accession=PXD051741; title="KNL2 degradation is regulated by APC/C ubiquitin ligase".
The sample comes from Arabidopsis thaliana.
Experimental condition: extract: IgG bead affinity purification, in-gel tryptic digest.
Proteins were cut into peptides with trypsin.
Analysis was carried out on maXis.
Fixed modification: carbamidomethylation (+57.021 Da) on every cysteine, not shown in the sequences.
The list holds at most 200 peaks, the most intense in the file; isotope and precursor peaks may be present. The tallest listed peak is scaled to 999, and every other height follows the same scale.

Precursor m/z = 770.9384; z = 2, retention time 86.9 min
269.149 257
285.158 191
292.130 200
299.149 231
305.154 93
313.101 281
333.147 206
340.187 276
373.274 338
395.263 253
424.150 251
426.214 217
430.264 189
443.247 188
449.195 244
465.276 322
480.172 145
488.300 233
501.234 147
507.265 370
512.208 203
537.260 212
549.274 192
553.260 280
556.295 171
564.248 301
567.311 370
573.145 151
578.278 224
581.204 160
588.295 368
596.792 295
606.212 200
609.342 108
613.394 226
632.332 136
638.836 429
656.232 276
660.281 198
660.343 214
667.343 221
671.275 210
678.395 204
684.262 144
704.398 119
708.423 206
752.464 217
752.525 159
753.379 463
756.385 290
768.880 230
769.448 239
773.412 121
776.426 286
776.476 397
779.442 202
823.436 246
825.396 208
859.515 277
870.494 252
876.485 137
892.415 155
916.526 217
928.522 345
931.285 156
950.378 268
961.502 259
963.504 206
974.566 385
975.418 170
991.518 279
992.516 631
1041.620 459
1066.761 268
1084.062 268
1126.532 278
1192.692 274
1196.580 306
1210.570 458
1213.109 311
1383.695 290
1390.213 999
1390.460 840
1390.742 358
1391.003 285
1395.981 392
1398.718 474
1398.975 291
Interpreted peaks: 974.566 (y8) | 269.149 (b2 +[+26.0157]-IE) | 340.187 (b3 +A) | 567.311 (b5 +LN)
Candidate sequences:
1. [+26.0157]-IEALNWISTLLNK (prob. 40%)
2. none of these (prob. 60%)